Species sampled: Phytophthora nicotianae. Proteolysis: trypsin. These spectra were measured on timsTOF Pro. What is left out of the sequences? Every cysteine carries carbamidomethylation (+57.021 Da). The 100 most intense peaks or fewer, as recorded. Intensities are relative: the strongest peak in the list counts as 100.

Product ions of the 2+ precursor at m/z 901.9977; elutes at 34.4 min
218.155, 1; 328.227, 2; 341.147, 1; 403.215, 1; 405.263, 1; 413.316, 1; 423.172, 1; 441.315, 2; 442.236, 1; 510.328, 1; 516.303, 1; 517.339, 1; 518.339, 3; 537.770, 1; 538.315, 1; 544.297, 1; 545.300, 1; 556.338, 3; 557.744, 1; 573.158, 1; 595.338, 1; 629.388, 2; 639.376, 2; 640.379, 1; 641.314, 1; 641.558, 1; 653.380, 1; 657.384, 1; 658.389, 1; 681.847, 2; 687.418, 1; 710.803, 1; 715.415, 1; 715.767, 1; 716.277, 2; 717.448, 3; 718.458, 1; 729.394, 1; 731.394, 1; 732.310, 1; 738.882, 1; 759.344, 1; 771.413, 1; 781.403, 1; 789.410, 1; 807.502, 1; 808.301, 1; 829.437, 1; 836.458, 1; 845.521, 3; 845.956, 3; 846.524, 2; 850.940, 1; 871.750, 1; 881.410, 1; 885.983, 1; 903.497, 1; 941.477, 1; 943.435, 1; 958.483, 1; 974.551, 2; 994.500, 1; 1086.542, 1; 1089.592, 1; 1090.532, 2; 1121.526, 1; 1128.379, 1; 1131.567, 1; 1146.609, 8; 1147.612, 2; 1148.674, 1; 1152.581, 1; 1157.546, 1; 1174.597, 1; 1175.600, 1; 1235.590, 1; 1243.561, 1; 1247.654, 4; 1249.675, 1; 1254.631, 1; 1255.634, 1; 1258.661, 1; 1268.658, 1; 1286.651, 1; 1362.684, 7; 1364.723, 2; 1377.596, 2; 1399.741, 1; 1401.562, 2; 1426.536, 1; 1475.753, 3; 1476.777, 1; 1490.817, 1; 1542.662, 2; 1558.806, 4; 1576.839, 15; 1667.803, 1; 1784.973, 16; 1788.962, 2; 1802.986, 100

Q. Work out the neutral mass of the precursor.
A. The m/z less the proton mass (1.00728), all multiplied by 2, is 1801.981 Da.

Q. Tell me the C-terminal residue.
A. K, lysine.

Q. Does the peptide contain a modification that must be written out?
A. Negative.

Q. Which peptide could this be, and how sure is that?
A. ILTLDTGDEQSILSVAK
Assignment confidence: 0.99

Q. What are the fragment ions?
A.
218.16 → y2
328.23 → b3
413.32 → a4
441.32 → b4
517.34 → y5
538.32 → b5-H2O
556.34 → b5
629.39 → a6
639.38 → b6-H2O
640.38 → b6-H2O isotope
657.38 → b6
658.39 → b6 isotope
681.85 → y13++
717.45 → y7
718.46 → y7 isotope
729.39 → y14-H2O++
829.44 → b8
836.46 → y16-H2O++
845.52 → y8
846.52 → y8 isotope
958.48 → b9
974.55 → y9
1086.54 → b10
1089.59 → y10
1146.61 → y11
1147.61 → y11 isotope
1247.65 → y12
1258.66 → a12
1268.66 → b12-H2O
1286.65 → b12
1362.68 → y13
1399.74 → b13
1475.75 → y14
1558.81 → y15-H2O
1576.84 → y15
1802.99 → parent

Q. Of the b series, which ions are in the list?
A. b3, b4, b5, b6, b8, b9, b10, b12 and b13.

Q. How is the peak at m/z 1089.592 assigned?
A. That peak, m/z 1089.592, is y10: the last 10 residues (DEQSILSVAK), charge 1+.